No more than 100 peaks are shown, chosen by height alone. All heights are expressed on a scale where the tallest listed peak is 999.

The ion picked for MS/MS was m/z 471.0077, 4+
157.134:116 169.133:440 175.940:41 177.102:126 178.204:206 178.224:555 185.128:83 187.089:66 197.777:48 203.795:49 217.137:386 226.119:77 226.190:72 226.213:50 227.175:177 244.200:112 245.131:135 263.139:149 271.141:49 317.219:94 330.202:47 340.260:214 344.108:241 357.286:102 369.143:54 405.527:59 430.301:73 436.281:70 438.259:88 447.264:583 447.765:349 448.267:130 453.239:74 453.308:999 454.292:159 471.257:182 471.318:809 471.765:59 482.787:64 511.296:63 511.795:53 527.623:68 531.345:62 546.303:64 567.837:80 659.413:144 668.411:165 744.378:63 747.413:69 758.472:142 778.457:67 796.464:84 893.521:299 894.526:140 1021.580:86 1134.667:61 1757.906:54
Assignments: y3 (317.219), y4 (430.301), y6 (668.411), y7 (796.464), y8 (893.521), y8 2+ (447.264), y9 2+ (482.787), y10 (1021.580), y10 2+ (511.296), y11 (1134.667), y11 2+ (567.837), y14 3+ (546.303), b2 (245.131), y7-H2O (778.457), y8-H2O 2+ (438.259), a2 (217.137), int. GAP (226.119), y8 2+ iso1 (447.765), y8 2+ iso2 (448.267), y10 2+ iso1 (511.795), y8 iso1 (894.526)
Best candidate: LMMEK[GG]LGAPQTHLGLK [99%]
Modified residues: a diglycine remnant of ubiquitin on K5; Elemental formula: C82H141N23O23S2; Monoisotopic mass: 1880.0012 Da; Bonds covered: 9 of 15; Measured neutral mass: 1880.002 Da

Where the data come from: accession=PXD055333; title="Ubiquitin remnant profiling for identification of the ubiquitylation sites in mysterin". Derived from Homo sapiens. Recorded for this sample: strain: HEK293T; material: cells; genotype: mysterin RZ finger mutant (H4509A) overexpression; extract: K-ε-GG ubiquitin remnant peptide enrichment. The digest was prepared with trypsin. The spectra come from Orbitrap Fusion Lumos, and fragmentation was by HCD.